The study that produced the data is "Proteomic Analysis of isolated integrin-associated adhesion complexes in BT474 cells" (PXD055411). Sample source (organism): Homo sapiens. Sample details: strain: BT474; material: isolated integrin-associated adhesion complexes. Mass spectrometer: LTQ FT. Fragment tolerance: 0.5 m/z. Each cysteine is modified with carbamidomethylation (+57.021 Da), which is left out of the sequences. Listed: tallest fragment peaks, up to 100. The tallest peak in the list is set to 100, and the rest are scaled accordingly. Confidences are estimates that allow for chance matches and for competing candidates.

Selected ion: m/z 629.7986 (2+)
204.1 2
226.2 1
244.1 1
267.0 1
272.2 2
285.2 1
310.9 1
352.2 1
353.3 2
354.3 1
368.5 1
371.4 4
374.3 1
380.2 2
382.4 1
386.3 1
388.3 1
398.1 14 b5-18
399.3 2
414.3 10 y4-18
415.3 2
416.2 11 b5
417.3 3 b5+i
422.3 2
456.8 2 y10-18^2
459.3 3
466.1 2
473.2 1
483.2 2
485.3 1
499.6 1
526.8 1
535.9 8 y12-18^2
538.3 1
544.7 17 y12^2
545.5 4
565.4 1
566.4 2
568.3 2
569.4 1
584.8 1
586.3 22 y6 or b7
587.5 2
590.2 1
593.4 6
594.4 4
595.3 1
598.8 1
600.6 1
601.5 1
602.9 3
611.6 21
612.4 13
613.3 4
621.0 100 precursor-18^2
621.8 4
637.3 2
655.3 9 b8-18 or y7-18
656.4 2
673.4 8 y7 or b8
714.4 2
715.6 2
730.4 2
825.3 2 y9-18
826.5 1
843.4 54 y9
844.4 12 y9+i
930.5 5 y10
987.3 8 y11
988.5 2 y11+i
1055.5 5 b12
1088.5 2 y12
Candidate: GLTGSP[+15.9949]GSPGP[+15.9949]DGK, strong; alternatively GLTGSP[+15.9949]GSP[+15.9949]GPDGK, very weak
PTMs: oxidation on P6 and oxidation on P11 | Elemental formula: C51H83N15O22 | Explained intensity: 69% | Residues whose order the peaks leave open: G1-L2, P6-D12, G13-K14